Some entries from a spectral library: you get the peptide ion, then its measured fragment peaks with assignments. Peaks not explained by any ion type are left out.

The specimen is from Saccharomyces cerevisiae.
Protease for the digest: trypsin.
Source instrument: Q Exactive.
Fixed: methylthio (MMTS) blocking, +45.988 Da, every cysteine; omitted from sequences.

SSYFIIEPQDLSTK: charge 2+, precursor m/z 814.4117
120.081 16 immonium F
129.103 7 y1-H2O
130.086 2 y1-NH3
136.075 89 immonium Y
147.112 3 y1
175.071 3 b2
199.180 4 II-CO internal
201.123 3 LS internal
226.117 3 PQ internal
227.176 3 II internal
233.164 5 FI-CO internal
261.159 9 FI internal
283.144 17 YF-CO internal
311.138 10 YF internal
320.123 56 b3-H2O
335.191 10 y3
338.133 37 b3
341.145 13 PQD internal
398.168 4 SYF internal
424.224 5 YFI internal
448.276 17 y4
454.228 5 PQDL internal
457.208 15 a4
467.192 5 b4-H2O
485.201 23 b4
563.300 4 y5
570.292 4 a5
580.272 9 b5-H2O
598.283 5 b5
691.366 3 y6
770.403 4 y7-H2O
788.412 100 y7
899.451 17 y8-H2O
917.455 38 y8
1030.539 57 y9
1143.622 26 y10
1290.689 8 y11
Probability: 0.99

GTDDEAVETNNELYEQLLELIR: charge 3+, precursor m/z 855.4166
201.121 8 VE-CO internal
216.097 7 TN internal
229.117 8 VE internal
242.149 7 QL internal
244.092 14 NE internal
257.159 8 y4-NH3++
288.202 34 y2
293.114 11 YE internal
316.114 8 DEA internal
345.141 13 ETN internal
357.175 10 NEL internal
389.129 10 b4
401.286 40 y3
530.326 74 y4
571.195 22 b6-H2O
589.210 14 b6
643.412 100 y5
670.264 27 b7-H2O
688.274 12 b7
756.499 48 y6
867.532 26 y7-NH3
884.556 52 y7
1013.594 80 y8
1159.631 12 y9-NH3
1176.667 93 y9
1289.742 32 y10
Probability: 0.99